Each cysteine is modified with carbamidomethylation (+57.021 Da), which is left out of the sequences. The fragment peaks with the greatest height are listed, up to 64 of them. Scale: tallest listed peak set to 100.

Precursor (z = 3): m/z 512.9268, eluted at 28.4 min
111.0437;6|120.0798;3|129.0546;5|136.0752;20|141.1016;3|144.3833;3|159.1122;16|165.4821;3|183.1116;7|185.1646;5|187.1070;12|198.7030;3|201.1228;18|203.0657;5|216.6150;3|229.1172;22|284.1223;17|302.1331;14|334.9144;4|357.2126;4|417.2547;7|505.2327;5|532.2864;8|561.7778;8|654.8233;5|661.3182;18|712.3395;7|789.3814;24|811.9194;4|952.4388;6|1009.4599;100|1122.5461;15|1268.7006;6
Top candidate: IDSVIGYQEDNRK, low, 50%; alternatively IDSVLGYQEDNRK, low, 50%
Interpreted peaks (top candidate): 136.0752 -> Y immonium; 159.1122 -> int. SV-28; 187.1070 -> int. SV; 201.1228 -> a(2); 203.0657 -> int. DS; 229.1172 -> b(2); 284.1223 -> int. DSV-18; 302.1331 -> int. DSV; 357.2126 -> int. SVIG; 417.2547 -> y(3); 505.2327 -> y(8)^2+; 532.2864 -> y(4); 561.7778 -> y(9)^2+; 654.8233 -> y(11)^2+; 661.3182 -> y(5); 712.3395 -> y(12)^2+; 789.3814 -> y(6); 952.4388 -> y(7); 1009.4599 -> y(8); 1122.5461 -> y(9)

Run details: The origin of the sample is Paramecium tetraurelia. The digesting enzyme was trypsin. The spectra were recorded on timsTOF Pro 2.